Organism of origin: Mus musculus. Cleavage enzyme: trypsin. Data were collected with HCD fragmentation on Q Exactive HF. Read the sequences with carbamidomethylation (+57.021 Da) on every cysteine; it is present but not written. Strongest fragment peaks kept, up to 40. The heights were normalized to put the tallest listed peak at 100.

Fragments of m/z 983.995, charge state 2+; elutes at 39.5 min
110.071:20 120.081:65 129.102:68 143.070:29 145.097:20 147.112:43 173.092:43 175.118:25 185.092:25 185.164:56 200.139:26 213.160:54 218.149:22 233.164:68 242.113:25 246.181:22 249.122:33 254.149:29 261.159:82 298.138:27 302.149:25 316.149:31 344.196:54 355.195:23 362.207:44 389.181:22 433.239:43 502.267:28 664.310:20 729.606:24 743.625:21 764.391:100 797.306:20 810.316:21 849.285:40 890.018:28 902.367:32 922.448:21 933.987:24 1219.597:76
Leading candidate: IFTASLDPEAASPAYSQAK (0.90)
Modified residues: none
Chemical formula: C88H135N21O30
Calculated monoisotopic mass: 1965.9684 Da
Explained intensity: 61%
Bond coverage: 7 of 18
Source protein: Unconventional myosin-XVIIIa (Myo18a, A0A4Y5WWJ7)
Taxon: Mus musculus
Neutral mass: 1965.975 Da
Annotated peaks: 764.391 = y7+ | 261.159 = b2+ | 1219.597 = y12+ | 233.164 = a2+ | 129.102 = y1-H2O+ | 120.081 = immonium F | 344.196 = b3-H2O+ | 362.207 = b3+ | 433.239 = b4+ | 173.092 = TA internal | 147.112 = y1+ | 249.122 = FT internal | 316.149 = SLD internal | 502.267 = b5-H2O+ | 298.138 = PEA internal | 200.139 = y2-H2O+ | 185.092 = SP internal | 218.149 = y2+ | 145.097 = TA-CO internal